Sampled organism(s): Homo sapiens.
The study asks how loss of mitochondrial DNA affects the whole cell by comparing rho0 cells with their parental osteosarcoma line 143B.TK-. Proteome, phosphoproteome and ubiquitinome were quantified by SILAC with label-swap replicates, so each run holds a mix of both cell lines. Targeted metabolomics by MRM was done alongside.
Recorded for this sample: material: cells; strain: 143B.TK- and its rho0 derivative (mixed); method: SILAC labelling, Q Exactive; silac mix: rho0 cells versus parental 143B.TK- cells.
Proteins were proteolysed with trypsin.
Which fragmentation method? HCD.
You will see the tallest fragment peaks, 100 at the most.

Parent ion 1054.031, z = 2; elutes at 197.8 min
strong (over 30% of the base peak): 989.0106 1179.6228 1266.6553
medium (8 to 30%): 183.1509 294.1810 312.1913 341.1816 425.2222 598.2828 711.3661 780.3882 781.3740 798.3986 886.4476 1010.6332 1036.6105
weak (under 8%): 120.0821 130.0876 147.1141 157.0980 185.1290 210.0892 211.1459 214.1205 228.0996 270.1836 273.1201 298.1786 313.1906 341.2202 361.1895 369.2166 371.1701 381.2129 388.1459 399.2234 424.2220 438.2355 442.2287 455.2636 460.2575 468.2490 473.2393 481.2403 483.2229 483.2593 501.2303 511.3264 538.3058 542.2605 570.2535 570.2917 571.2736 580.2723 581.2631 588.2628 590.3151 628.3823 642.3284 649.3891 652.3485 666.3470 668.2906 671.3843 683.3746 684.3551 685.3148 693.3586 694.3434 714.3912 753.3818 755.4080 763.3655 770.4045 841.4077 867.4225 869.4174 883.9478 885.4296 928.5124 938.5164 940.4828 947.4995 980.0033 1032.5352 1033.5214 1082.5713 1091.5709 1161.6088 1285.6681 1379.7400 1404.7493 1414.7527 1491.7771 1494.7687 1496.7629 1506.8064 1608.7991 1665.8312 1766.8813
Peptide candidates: {"(+43.01)-SPITGNDLSPPVSFNLMFK": "99%"}
Chemical formula: C95H147N23O29S
Calculated monoisotopic mass: 2106.0456 Da
Share of listed intensity explained: 62%
Bond coverage: 16 of 18
Species: Homo sapiens
Order not fixed by the main ion series: P11-V12, S13-F14
Assigned peaks: 120.0821 is Imm-F, 130.0876 is y1-NH3, 147.1141 is y1, 183.1509 is PI-CO internal, 210.0892 is b2-H2O, 211.1459 is PI internal, 228.0996 is b2, 273.1201 is TGN internal, 294.1810 is y2, 298.1786 is LSP internal, 312.1913 is PIT internal, 313.1906 is a3, 341.1816 is b3, 381.2129 is SPPV internal, 388.1459 is TGND internal, 424.2220 is b4-H2O, 425.2222 is y3, 442.2287 is b4, 481.2403 is b5-H2O, 483.2593 is PITGN internal, 538.3058 is y4, 590.3151 is y10 2+, 598.2828 is PITGND internal, 642.3284 is PPVSFN internal, 652.3485 is y5, 841.4077 is b8, 869.4174 is y7-NH3, 883.9478 is y16 2+, 886.4476 is y7, 940.4828 is y17 2+, 980.0033 is y18-H2O 2+, 989.0106 is y18 2+, 1082.5713 is y9, 1161.6088 is y10-H2O, 1179.6228 is y10, 1266.6553 is y11, 1379.7400 is y12, 1494.7687 is y13, 1608.7991 is y14, 1665.8312 is y15, 1766.8813 is y16